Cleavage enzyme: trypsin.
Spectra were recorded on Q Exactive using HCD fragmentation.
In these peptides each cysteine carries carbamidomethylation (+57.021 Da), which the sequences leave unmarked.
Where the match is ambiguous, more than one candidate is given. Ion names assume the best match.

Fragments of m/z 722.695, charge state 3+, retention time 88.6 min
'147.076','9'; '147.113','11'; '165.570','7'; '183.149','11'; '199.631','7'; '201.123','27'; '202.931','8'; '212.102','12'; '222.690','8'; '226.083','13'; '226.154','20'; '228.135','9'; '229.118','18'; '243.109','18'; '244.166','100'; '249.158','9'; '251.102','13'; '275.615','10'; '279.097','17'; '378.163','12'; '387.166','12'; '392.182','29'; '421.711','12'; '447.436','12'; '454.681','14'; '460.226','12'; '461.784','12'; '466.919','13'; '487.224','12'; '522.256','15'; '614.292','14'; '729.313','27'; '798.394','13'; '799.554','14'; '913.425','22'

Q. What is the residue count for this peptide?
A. 19 residues in total.

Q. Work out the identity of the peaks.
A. y1 +K 147.11, y2 +P 244.17, y4 +YD 522.26, y6 +YI 798.39, y7 +D 913.43, b2 +NQ 243.11, b4 +GS 387.17, b6 +VQ 614.29, b7 +D 729.31, y2-H2O 226.15, b2-NH3 226.08, int(DI-CO) 201.12, int(VQ) 228.14, int(DI) 229.12, int(DY-CO) 251.10, int(DY) 279.10, int(IDY) 392.18

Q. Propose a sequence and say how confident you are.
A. NQGSVQDINALIDYIYDPK (0.99)

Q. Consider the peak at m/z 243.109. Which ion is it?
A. At m/z 243.109: b2, corresponding to the first 2 residues (NQ), charge 1+.